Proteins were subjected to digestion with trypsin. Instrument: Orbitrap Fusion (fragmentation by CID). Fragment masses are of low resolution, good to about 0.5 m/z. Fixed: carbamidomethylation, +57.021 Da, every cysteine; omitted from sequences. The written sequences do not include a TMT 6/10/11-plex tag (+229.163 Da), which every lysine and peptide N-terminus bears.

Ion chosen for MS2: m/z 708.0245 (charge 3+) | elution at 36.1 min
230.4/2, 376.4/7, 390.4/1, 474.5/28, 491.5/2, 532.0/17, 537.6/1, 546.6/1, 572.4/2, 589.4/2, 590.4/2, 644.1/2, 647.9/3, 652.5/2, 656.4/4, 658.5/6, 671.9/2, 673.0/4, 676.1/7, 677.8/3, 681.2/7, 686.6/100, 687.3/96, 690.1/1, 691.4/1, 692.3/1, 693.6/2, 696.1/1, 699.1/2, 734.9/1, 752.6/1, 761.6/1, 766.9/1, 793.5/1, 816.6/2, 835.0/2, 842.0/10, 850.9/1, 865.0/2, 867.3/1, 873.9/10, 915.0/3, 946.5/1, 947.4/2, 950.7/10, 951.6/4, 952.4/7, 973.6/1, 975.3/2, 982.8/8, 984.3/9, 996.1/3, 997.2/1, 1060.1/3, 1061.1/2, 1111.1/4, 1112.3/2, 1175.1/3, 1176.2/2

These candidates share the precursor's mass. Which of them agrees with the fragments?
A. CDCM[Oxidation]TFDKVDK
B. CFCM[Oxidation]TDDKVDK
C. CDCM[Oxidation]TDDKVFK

B: CFCM[Oxidation]TDDKVDK. Looking at matched b and y ions, we get 13 for A, 16 for B and 4 for C.

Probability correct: 98%
Fragment annotation: 947.4 y4; 474.5 y4++; 532.0 y5++; 1060.1 b6; 1175.1 b7; 873.9 b10++; 1061.1 b6 M+1; 1176.2 b7 M+1